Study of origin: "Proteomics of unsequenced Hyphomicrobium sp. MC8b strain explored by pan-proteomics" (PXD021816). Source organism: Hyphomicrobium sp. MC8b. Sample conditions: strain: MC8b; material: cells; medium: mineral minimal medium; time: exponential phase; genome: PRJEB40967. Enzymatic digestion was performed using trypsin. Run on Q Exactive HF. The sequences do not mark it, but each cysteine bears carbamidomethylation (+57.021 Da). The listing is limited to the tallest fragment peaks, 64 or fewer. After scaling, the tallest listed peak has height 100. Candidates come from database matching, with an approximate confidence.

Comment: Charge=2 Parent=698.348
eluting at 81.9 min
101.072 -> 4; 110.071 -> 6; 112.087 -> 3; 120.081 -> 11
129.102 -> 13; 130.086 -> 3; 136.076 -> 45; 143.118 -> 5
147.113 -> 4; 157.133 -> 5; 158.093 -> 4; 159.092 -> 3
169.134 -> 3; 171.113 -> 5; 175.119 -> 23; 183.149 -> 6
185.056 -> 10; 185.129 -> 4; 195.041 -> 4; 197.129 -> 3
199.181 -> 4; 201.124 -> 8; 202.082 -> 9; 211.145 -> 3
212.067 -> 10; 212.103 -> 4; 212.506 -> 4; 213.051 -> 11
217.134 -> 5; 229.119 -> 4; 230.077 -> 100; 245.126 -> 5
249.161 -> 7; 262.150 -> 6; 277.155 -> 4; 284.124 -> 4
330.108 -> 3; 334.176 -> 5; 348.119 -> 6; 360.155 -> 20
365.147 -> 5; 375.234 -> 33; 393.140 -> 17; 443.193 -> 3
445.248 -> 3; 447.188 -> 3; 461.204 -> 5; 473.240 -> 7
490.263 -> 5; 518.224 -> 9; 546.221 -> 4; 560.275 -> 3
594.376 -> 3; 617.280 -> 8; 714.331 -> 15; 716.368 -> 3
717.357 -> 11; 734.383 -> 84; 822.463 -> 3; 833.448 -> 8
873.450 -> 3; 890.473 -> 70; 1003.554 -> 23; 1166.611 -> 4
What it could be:
1) DNYLGVPFDLSR (0.99)
Elemental formula: C63H94N16O20
Explained intensity: 80%
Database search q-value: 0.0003
Residues whose order the peaks leave open: D1-N2, P7-F8
Assigned peaks: 230.077 -> b2, 734.383 -> y6, 890.473 -> y8, 136.076 -> imm Y, 375.234 -> y3, 175.119 -> y1, 1003.554 -> y9, 360.155 -> internal PFD, 393.140 -> b3, 213.051 -> b2-NH3, 120.081 -> imm F, 717.357 -> y6-NH3, 212.067 -> b2-H2O, 202.082 -> a2, 833.448 -> y7, 201.124 -> internal LS, 473.240 -> y4-NH3, 249.161 -> internal YL-CO, 262.150 -> y2, 365.147 -> a3, 143.118 -> internal LG-CO, 245.126 -> y2-NH3, 490.263 -> y4, 334.176 -> internal YLG, 171.113 -> internal LG, 158.093 -> y1-NH3, 546.221 -> b5-NH3, 1166.611 -> y10, 277.155 -> internal YL, 229.119 -> internal DL, 716.368 -> y6-H2O, 197.129 -> internal VP, 112.087 -> imm R-NH3, 169.134 -> internal VP-CO, 560.275 -> internal PFDLS, 873.450 -> y8-NH3